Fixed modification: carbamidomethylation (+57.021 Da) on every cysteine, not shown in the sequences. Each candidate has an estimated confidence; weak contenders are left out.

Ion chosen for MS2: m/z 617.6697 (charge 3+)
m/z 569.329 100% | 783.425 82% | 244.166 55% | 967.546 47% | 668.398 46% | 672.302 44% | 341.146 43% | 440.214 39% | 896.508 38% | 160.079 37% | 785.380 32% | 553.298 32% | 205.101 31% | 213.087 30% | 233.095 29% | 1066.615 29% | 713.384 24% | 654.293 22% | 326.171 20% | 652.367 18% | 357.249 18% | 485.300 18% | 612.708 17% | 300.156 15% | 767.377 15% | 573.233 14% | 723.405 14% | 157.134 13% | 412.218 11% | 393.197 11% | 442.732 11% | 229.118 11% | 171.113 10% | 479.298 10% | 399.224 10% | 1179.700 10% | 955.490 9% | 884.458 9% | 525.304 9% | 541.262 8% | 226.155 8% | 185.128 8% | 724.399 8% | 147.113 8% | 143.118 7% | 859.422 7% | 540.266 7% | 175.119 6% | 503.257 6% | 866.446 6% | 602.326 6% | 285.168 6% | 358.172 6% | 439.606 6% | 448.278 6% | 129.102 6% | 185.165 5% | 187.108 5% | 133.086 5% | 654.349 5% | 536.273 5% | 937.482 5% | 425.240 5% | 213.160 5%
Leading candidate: MTPDQVIVALDVPDLPK
Assignment confidence: secure
Mods: none
Elemental formula: C83H139N19O26S
Monoisotopic mass: 1849.9859 Da
Error: +0.7 ppm
Matched intensity: 79%
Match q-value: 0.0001
Protein: Orotidine 5'-phosphate decarboxylase (pyrF, P73761)
Species: Synechocystis sp.
Neutral mass: 1849.987 Da
Order taken from the database: M1-T2, P3-Q5, P13-D14
Explained peaks: y1-H2O at 129.10, internal-VA-CO at 143.12, y1 at 147.11, internal-AL-CO at 157.13, internal-VA at 171.11, internal-AL at 185.13, internal-VI-CO at 185.17, a2 at 205.10, internal-PD at 213.09, internal-VI at 213.16, y2-H2O at 226.16, internal-LD at 229.12, b2 at 233.10, y2 at 244.17, y5 2+ at 285.17, internal-ALD at 300.16, internal-PDL at 326.17, internal-PDQ at 341.15, y3 at 357.25, internal-VALD at 399.22, internal-LDVP at 425.24, internal-PDQV at 440.21, internal-PDQVI at 553.30, y5 at 569.33, b5 at 573.23, internal-PDQVIV at 652.37, b6-H2O at 654.29, y6 at 668.40, b6 at 672.30, b7-H2O at 767.38, y7 at 783.43, b7 at 785.38, b8-H2O at 866.45, b8 at 884.46, y8 at 896.51, b9-H2O at 937.48, b9 at 955.49, y9 at 967.55, y10 at 1066.62, y11 at 1179.70

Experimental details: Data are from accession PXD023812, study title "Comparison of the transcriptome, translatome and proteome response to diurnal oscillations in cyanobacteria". The sample derives from Synechocystis sp. PCC 6803 substr. GT-I. Experimental condition: strain: PCC 6803 substrain GT-I; material: cells; medium: BG-11; setting: turbidostat photobioreactor, artificial day-night light regime, 7% CO2. Cleaved with trypsin. Setup: Q Exactive HF, HCD.